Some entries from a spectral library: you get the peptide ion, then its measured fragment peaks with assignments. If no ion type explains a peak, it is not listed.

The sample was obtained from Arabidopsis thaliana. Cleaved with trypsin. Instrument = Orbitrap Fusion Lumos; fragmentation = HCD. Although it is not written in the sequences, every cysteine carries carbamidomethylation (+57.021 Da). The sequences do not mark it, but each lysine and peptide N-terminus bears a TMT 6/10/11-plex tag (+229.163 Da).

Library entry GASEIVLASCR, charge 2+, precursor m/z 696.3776
* 687.385  999 [b5+]
* 786.456  702 [b6+]
* 230.170  635 [tag ion]
* 175.119  585 [y1+]
* 1034.533  527 [y9+]
* 574.304  395 [b4+]
* 899.539  293 [b7+]
* 687.870  254 [p-NH3++]
* 818.453  185 [y7+]
* 405.156  182 [y3-NH3+]
* 705.372  175 [y6+]
* 318.123  165 [y2-NH3+]
* 970.577  165 [b8+]
* 659.392  156 [a5+]
* 493.218  127 [y4+]
* 330.234  110 [a2+]
* 422.183  99 [y3+]
* 158.092  97 [y1-NH3+]
* 1105.566  94 [y10+]
* 947.493  90 [y8+]
* 287.191  81 [b1+]
* 606.301  78 [y5+]
* 445.262  78 [b3+]
* 335.151  73 [y2+]
Confidence in the match: high, 99%

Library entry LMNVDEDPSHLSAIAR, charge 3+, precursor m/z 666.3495
* 1046.503  999 [b7+]
* 630.394  739 [y6+]
* 517.310  708 [y5+]
* 110.071  518 [imm H]
* 802.434  440 [b5+]
* 588.336  428 [b3+]
* 476.273  407 [y9++]
* 951.537  407 [y9+]
* 384.230  406 [y7++]
* 767.452  272 [y7+]
* 175.119  267 [y1+]
* 230.170  261 [tag ion]
* 854.484  247 [y8+]
* 343.254  206 [b1+]
* 1230.587  200 [b9+]
* 687.406  188 [b4+]
* 931.476  169 [b6+]
* 474.295  164 [b2+]
* 1212.577  116 [b9-H2O+]
* 427.746  100 [y8++]
* 430.278  100 [y4+]
* 315.259  74 [a1+]
* 903.481  68 [a6+]
* 251.150  65 [int(HL)]
* 245.077  63 [int(DE)]
* 322.150  58 [int(PSH)]
* 533.786  56 [y10++]
* 659.411  54 [a4+]
* 246.156  54 [y2+]
* 1066.564  52 [y10+]
Confidence in the match: high, 99%